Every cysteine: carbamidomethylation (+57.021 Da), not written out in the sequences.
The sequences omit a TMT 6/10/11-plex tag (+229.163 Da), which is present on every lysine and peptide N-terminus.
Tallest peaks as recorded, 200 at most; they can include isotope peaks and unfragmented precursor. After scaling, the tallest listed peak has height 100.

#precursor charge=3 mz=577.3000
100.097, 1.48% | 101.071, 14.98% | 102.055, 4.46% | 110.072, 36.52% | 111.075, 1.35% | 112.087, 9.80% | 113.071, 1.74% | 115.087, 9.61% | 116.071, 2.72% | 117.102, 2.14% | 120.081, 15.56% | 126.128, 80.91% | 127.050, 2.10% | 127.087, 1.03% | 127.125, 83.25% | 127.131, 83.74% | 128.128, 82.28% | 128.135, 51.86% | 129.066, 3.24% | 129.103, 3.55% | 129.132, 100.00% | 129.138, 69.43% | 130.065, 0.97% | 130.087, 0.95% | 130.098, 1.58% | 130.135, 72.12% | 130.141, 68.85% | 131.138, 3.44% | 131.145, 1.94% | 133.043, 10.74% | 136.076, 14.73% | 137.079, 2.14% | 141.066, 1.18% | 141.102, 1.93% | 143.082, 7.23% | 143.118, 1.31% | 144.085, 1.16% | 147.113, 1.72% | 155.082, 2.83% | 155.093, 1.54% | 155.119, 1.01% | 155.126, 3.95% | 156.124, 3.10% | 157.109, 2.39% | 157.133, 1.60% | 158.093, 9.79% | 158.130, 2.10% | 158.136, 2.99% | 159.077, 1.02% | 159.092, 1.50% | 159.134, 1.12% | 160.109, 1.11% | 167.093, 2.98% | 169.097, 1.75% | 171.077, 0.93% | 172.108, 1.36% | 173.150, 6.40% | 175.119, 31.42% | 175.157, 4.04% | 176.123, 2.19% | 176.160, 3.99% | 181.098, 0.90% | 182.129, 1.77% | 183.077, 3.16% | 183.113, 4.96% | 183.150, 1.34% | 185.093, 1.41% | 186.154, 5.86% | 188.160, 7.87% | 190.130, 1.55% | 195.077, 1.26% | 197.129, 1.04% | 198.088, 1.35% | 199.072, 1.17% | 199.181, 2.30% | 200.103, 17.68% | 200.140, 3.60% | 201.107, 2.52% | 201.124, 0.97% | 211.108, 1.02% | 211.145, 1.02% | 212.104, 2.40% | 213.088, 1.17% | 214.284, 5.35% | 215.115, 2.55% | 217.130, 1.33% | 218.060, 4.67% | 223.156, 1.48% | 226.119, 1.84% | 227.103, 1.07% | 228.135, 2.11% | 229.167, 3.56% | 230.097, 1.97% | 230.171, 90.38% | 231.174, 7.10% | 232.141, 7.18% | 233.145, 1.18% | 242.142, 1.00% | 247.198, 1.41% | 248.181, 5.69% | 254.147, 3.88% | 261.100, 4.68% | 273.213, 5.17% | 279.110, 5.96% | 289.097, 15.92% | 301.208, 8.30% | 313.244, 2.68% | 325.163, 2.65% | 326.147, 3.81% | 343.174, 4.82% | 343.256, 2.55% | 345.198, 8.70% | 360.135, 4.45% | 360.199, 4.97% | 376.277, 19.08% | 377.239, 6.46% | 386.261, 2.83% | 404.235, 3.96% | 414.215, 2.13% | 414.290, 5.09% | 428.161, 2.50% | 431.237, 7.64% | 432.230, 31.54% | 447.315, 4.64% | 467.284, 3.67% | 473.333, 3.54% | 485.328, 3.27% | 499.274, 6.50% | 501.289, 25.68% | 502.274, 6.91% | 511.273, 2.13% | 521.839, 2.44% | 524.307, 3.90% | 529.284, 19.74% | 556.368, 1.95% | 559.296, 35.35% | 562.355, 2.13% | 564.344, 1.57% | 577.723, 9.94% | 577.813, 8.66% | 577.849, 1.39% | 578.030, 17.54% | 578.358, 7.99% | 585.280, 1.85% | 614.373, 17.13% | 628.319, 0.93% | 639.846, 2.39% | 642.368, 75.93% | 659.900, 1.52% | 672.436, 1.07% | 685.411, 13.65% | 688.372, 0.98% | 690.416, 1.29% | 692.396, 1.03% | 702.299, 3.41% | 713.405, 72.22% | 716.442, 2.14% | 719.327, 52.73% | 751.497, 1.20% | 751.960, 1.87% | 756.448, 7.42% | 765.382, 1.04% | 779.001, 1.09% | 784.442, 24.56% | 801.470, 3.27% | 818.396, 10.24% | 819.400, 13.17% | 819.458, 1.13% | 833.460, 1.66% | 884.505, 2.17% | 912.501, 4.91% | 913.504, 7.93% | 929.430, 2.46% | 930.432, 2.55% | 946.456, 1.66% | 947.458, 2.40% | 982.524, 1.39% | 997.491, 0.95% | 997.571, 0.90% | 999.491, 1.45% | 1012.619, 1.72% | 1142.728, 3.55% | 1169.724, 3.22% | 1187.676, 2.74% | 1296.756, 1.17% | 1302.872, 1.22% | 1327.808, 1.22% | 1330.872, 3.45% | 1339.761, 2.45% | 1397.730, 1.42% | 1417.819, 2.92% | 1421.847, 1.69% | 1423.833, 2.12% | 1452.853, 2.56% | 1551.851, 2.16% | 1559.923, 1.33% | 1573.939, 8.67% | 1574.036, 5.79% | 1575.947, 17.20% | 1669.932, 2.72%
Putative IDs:
* DSPLAAQVCGAAQGR (0.99)
Modifications: only the fixed ones | Molecular formula: C68[13C]4H121N22[15N]O24S | Calculated monoisotopic mass: 1728.8780 Da | Precursor error: +0.1 ppm | Share of listed intensity explained: 74% | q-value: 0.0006 | Protein: Growth factor receptor-bound protein 14 (GRB14, Q14449) | Residues: 19-33 | Organism: Homo sapiens
What each peak is:
175.119  y1
232.141  y2
360.199  y3
431.237  y4
502.274  y5
559.296  y6
719.327  y7
818.396  y8
946.456  y9
345.198  b1
432.230  b2
529.284  b3
642.368  b4
713.405  b5
784.442  b6
912.501  b7
157.109  y1-H2O
158.093  y1-NH3
215.115  y2-NH3
343.174  y3-NH3
702.299  y7-NH3
929.430  y9-NH3
414.215  b2-H2O
511.273  b3-H2O
404.235  a2
501.289  a3
614.373  a4
685.411  a5
756.448  a6
884.505  a7
115.087  int AA-CO
129.066  int GA
143.082  int AA
172.108  int AQ-CO
183.150  int PL-CO
185.093  int SP
200.103  int AQ
200.140  int QV-CO
211.145  int PL
218.060  int CG
228.135  int QV
289.097  int CGA
360.135  int CGAA
101.071  Imm-Q
112.087  Imm-R-NH3
133.043  Imm-C(cam)
230.171  cleaved tag
126.128  reporter
127.125  reporter
127.131  reporter
128.128  reporter
128.135  reporter
129.132  reporter
129.138  reporter
130.135  reporter
130.141  reporter
131.138  reporter
131.145  reporter
144.085  int AA isotope
176.123  y1 isotope
201.107  int AQ isotope
231.174  cleaved tag isotope
233.145  y2 isotope
930.432  y9-NH3 isotope

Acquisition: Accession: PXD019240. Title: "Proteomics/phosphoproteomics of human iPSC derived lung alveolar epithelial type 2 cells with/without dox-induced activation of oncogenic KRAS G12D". Derived from Homo sapiens. Sample details: strain: iPSC line with NKX2-1 GFP and SFTPC tdTomato reporters; material: iPSC-derived alveolar epithelial type 2 cells; genotype: doxycycline-inducible KRAS G12D in AAVS1; extract: whole proteome; tmt mix: doxycycline vs vehicle. The protease here was trypsin. The data come from Q Exactive HF-X. Fragment m/z values are singly charged equivalents where a charge could be assigned, and as recorded otherwise.